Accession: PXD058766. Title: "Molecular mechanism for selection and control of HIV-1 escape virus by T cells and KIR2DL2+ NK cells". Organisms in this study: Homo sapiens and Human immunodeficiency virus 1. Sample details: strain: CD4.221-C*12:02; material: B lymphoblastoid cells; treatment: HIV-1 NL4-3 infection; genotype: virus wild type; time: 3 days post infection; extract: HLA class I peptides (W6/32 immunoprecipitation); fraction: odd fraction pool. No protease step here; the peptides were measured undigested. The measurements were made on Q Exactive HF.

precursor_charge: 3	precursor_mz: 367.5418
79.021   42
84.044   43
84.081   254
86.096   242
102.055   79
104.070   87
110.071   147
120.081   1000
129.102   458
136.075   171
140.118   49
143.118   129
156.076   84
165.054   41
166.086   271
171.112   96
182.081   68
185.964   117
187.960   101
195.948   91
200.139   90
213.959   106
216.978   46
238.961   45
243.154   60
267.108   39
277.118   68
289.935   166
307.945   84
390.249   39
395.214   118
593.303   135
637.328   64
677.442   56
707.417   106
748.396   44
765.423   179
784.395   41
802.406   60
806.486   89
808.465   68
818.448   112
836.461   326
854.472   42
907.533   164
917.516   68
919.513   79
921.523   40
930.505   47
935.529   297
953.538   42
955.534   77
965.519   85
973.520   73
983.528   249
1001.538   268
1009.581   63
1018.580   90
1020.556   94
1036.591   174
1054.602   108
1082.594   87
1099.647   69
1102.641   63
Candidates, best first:
* VAKKIHEEF, firm
Calculated mass: 1099.6026 Da | Mass error: +0.9 ppm | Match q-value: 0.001 | Measured neutral mass: 1099.604 Da
Ion assignments:
- 120.081: F immonium
- 935.529: b8
- 166.086: y1
- 1001.538: y8
- 84.081: K-NH3 immonium
- 983.528: y8-H2O
- 86.096: L/I immonium
- 907.533: a8
- 110.071: H immonium
- 143.118: a2
- 171.112: b2
- 806.486: b7
- 102.055: E immonium
- 917.516: b8-H2O
- 277.118: y2-H2O
- 802.406: y6
- 677.442: b6
- 930.505: y7
- 84.044: E-H2O immonium
- 784.395: y6-H2O